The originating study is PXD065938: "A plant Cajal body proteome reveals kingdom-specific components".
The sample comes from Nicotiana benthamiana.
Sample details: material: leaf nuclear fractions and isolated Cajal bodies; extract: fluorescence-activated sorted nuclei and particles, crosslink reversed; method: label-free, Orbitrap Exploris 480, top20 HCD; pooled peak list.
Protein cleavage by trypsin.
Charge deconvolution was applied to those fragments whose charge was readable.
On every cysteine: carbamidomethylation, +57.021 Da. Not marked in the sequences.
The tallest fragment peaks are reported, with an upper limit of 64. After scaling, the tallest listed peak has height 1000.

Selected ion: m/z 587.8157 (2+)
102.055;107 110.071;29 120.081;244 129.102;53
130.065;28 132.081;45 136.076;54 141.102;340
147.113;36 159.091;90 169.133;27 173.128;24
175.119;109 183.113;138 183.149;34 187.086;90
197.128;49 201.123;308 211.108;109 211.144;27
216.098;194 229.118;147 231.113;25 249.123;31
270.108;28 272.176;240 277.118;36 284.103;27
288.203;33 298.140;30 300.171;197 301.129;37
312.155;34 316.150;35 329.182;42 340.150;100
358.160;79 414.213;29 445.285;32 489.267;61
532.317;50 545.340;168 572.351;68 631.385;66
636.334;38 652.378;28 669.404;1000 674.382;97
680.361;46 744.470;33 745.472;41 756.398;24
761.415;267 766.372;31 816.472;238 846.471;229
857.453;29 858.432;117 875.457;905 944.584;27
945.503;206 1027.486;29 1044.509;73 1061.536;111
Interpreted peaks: 175.12 y1 | 288.20 y2 | 545.34 y5 | 674.38 y6 | 761.42 y7 | 875.46 y8 | 1061.54 y9 | 300.17 b2 | 414.21 b3 | 329.18 y6-NH3^2 | 857.45 y8-H2O | 858.43 y8-NH3 | 1044.51 y9-NH3 | 272.18 a2 | 102.06 imm. E | 159.09 imm. W
Suggested sequence: LWNSEGSLLR (99%)
PTMs: none
Chemical formula: C52H83N15O16
Monoisotopic mass: 1173.6142 Da
Precursor mass error: +2.2 ppm
Neutral mass: 1173.617 Da
Order not fixed by the main ion series: G6-L8